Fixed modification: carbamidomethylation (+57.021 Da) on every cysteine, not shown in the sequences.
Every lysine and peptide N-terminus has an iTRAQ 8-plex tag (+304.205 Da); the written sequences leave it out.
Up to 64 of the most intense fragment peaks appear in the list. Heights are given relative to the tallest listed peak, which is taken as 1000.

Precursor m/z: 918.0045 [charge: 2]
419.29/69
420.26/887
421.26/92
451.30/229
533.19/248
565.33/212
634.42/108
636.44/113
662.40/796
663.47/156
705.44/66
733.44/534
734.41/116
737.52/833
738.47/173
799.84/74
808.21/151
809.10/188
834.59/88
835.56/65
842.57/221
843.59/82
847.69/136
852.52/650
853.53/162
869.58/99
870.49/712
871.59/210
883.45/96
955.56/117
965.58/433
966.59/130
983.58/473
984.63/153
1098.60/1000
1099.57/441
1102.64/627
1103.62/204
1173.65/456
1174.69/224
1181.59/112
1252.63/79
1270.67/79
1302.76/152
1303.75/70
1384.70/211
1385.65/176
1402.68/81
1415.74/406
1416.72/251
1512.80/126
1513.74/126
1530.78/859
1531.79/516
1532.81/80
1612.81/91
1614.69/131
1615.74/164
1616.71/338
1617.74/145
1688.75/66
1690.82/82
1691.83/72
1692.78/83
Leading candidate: DLEAHIDTANK
Estimated confidence: 0.99
Next best: none in contention
Elemental formula: C65[13C]14H131N21[15N]2O26
Monoisotopic mass: 1834.0046 Da
Precursor mass error: -5.5 ppm
Backbone bonds with an ion: 10 of 10
Precursor neutral mass: 1833.994 Da
Order not fixed by the main ion series: none
Fragment matches:
* 420.26 = b1
* 421.26 = b1+i
* 451.30 = y1
* 565.33 = y2
* 634.42 = a3
* 636.44 = y3
* 662.40 = b3
* 663.47 = b3+i
* 705.44 = a4
* 733.44 = b4
* 734.41 = b4+i
* 737.52 = y4
* 738.47 = y4+i
* 852.52 = y5
* 853.53 = y5+i
* 870.49 = b5
* 871.59 = b5+i
* 955.56 = a6
* 965.58 = y6
* 966.59 = y6+i
* 983.58 = b6
* 984.63 = b6+i
* 1098.60 = b7
* 1099.57 = b7+i
* 1102.64 = y7
* 1103.62 = y7+i
* 1173.65 = y8
* 1174.69 = y8+i
* 1181.59 = b8-H2O
* 1252.63 = b9-H2O
* 1270.67 = b9
* 1302.76 = y9
* 1303.75 = y9+i
* 1384.70 = b10
* 1385.65 = b10+i
* 1415.74 = y10
* 1416.72 = y10+i

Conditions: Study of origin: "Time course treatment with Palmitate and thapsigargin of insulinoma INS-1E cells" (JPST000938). Sample source (organism): Rattus rattus. Recorded for this sample: material: INS-1E insulinoma cells; strain: INS-1E. Proteolytic enzyme: trypsin. Which instrument and fragmentation? LTQ Orbitrap Velos and CID. The fragment scans are low resolution (about ±0.5 m/z).